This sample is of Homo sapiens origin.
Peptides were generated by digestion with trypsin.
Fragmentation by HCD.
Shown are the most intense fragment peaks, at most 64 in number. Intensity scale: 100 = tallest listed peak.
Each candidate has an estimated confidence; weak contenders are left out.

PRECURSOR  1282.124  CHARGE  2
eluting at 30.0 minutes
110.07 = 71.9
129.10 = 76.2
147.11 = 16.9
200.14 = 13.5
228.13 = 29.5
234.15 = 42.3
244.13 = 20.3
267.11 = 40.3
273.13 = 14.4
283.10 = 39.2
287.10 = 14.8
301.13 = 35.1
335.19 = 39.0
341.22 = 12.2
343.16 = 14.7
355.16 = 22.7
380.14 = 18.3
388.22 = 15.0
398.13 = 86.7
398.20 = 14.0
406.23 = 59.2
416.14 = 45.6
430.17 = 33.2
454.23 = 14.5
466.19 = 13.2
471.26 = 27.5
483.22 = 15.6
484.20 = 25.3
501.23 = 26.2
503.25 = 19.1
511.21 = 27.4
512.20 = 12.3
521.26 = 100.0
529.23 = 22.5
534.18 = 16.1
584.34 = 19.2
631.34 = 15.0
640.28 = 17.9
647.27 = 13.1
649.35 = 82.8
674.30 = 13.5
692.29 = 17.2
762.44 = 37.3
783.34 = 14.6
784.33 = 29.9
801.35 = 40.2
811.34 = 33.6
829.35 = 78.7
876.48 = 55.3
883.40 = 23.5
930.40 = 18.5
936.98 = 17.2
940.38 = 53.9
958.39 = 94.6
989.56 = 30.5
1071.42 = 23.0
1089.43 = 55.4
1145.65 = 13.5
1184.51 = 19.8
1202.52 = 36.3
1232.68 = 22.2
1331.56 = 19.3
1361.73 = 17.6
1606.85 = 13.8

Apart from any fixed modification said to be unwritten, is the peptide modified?
None.

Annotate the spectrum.
imm. H at 110.07, y_1-H2O at 129.10, y_1 at 147.11, IN-CO internal at 200.14, IN internal at 228.13, y_2 at 234.15, KD internal at 244.13, HE internal at 267.11, YH-CO internal at 273.13, b_3-H2O at 283.10, GND internal at 287.10, YH internal at 301.13, y_3 at 335.19, INL internal at 341.22, NDL internal at 343.16, y_4-H2O at 388.22, b_4-H2O at 398.13, y_4 at 406.23, b_4 at 416.14, YHE internal at 430.17, NLKD internal at 471.26, a_5 at 501.23, y_5-H2O at 503.25, b_5-H2O at 511.21, b_5-NH3 at 512.20, y_5 at 521.26, b_5 at 529.23, y_6-H2O at 631.34, y_6 at 649.35, b_6 at 692.29, y_7 at 762.44, a_7 at 801.35, b_7-H2O at 811.34, b_7 at 829.35, y_8 at 876.48, a_8 at 930.40, b_8-H2O at 940.38, b_8 at 958.39, y_9 at 989.56, b_9-H2O at 1071.42, b_9 at 1089.43, y_11 at 1145.65, b_10-H2O at 1184.51, b_10 at 1202.52, y_12 at 1232.68, b_11 at 1331.56, y_13 at 1361.73

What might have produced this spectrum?
EGNDLYHEMIESGVINLKDATSK
Confidence: almost certain
Also possible: none found

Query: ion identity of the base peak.
Assignment for m/z 521.26: y_5, i.e. the last 5 residues (DATSK), charge 1+.

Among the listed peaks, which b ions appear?
b4, b5, b6, b7, b8, b9, b10 and b11.

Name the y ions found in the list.
y1, y2, y3, y4, y5, y6, y7, y8, y9, y11, y12 and y13.

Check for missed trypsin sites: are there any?
1 left uncut: after K18.